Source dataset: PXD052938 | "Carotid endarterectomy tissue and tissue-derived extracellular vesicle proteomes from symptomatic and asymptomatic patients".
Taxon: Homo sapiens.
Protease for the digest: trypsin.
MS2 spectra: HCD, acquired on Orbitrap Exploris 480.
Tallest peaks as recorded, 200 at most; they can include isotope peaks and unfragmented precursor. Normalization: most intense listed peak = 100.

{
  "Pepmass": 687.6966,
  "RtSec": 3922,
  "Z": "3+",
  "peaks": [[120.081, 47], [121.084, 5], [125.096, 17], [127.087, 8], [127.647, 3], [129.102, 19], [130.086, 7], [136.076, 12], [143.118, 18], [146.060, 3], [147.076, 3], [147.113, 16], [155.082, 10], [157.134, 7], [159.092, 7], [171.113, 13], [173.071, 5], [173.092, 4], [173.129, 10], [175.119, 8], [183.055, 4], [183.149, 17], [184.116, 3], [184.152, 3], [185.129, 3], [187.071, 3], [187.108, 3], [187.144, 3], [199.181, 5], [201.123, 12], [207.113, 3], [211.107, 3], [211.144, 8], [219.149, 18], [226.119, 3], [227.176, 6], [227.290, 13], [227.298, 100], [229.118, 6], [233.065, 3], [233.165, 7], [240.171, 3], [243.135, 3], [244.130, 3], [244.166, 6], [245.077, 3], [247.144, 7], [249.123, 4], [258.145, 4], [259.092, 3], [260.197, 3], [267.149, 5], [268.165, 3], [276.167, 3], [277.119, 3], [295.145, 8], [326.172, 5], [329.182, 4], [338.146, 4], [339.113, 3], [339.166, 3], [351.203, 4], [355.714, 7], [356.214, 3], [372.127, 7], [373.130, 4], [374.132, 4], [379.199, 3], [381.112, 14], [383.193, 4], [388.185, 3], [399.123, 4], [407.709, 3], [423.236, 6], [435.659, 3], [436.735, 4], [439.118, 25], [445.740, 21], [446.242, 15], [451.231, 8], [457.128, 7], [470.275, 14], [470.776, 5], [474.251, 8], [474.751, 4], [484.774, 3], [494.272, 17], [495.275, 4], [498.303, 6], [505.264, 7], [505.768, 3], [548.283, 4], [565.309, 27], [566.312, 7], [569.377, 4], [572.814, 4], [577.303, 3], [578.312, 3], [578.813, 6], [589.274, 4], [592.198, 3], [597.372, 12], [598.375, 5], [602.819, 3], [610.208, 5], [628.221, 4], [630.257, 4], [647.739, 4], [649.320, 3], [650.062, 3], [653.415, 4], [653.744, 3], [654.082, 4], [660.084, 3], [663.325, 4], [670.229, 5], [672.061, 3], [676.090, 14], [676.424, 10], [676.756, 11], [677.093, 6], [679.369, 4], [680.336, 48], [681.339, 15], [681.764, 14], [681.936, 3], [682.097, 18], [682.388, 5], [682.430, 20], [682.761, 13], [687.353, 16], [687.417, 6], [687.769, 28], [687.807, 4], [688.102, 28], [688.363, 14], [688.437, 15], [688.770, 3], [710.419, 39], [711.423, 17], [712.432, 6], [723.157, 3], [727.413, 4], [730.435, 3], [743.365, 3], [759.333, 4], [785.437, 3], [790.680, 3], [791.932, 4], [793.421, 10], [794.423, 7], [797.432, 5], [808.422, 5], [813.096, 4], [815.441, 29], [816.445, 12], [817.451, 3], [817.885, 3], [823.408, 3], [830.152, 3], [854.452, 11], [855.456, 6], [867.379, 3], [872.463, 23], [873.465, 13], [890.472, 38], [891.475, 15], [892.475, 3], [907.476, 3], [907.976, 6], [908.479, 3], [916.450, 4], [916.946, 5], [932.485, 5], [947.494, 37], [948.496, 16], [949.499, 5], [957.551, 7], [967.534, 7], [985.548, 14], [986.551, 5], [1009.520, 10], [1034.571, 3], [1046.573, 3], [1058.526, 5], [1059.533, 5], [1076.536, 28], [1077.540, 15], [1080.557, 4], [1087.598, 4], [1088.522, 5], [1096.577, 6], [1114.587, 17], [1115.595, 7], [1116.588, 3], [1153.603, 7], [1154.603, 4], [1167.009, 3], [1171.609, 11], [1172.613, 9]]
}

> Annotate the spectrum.
120.081 → F immonium
121.084 → F immonium 13C
127.087 → internal GP-CO
143.118 → internal GI-CO
155.082 → internal GP
159.092 → W immonium
171.113 → internal GI
175.119 → y1
183.149 → internal PI-CO
184.152 → internal PI-CO 13C
187.071 → internal EG
199.181 → a2
201.123 → internal ID-CO
211.144 → internal PI
227.176 → b2
229.118 → internal ID
243.135 → internal IE
249.123 → internal FT
268.165 → internal GPI
276.167 → y2
326.172 → internal PID
383.193 → internal GPID
423.236 → y3
436.735 → b7++
445.740 → y8++
446.242 → y8++ 13C
474.251 → y9++
474.751 → y9++ 13C
494.272 → y4
495.275 → y4 13C
498.303 → b4
548.283 → y5-NH3
565.309 → y5
566.312 → y5 13C
569.377 → a5
577.303 → b10-H2O++
589.274 → internal RDVW(diox)
597.372 → b5
598.375 → b5 13C
680.336 → y6
681.339 → y6 13C
793.421 → y7
794.423 → y7 13C
797.432 → b6-H2O
815.441 → b6
816.445 → b6 13C
817.451 → b6 13C2
854.452 → b7-H2O
855.456 → b7-H2O 13C
872.463 → b7
873.465 → b7 13C
890.472 → y8
891.475 → y8 13C
892.475 → y8 13C2
947.494 → y9
948.496 → y9 13C
949.499 → y9 13C2
957.551 → a8
967.534 → b8-H2O
985.548 → b8
986.551 → b8 13C
1058.526 → y10-H2O
1059.533 → y10-H2O 13C
1076.536 → y10
1077.540 → y10 13C
1096.577 → b9-H2O
1114.587 → b9
1115.595 → b9 13C
1153.603 → b10-H2O
1154.603 → b10-H2O 13C
1171.609 → b10
1172.613 → b10 13C

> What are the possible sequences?
LIRDVW(diox)GIEGPIDAAFTR
How sure: probable, 90%

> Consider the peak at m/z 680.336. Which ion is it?
What appears at m/z 680.336 is y6, namely the last 6 residues (DAAFTR), charge 1+.

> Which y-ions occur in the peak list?
y1, y2, y3, y4, y5, y6, y7, y8, y9 and y10.

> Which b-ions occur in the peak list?
b2, b4, b5, b6, b7, b8, b9 and b10.

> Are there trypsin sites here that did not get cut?
Yes, 1; the enzyme did not cut after R3.